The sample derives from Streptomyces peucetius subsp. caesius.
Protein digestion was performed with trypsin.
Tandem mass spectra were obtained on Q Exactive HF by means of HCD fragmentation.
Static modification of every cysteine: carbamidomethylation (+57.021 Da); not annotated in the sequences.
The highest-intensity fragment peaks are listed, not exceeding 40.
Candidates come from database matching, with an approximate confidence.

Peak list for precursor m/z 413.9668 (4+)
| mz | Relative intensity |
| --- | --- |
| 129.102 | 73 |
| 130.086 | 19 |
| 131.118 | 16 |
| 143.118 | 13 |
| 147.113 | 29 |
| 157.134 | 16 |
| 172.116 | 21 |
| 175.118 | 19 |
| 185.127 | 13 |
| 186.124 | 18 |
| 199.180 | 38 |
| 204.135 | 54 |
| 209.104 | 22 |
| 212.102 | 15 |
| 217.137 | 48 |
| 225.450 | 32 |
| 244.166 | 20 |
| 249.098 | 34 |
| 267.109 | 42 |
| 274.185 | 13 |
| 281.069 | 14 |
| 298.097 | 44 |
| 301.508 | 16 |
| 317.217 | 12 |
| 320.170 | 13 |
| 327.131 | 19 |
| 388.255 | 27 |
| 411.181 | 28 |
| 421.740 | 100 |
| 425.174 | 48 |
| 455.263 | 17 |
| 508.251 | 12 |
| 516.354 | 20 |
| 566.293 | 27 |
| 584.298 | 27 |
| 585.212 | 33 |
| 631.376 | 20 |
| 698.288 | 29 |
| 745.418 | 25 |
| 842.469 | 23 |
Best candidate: ILCHATDPNDKAIGK
Assignment confidence: very high, 99%
Modified residues: only the fixed ones; Formula: C70H117N21O23S; Monoisotopic mass: 1651.8352 Da; Share of listed intensity explained: 50%; Bonds covered: 8 of 14; Protein: ABC transporter substrate-binding protein (OGH68_27020, A0ABY6IFP2); Taxon: Streptomyces peucetius; Precursor neutral mass: 1651.838 Da; Stretches of unproven order: I1-D7
Ions assigned: 129.10 y(1)-H2O, 130.09 y(1)-NH3, 147.11 y(1), 186.12 y(2)-H2O, 199.18 a(2), 204.14 y(2), 317.22 y(3), 327.13 int(DPN), 388.26 y(4), 411.18 int(LCH), 421.74 y(8)++, 425.17 int(HATD), 516.35 y(5), 631.38 y(6), 745.42 y(7), 842.47 y(8)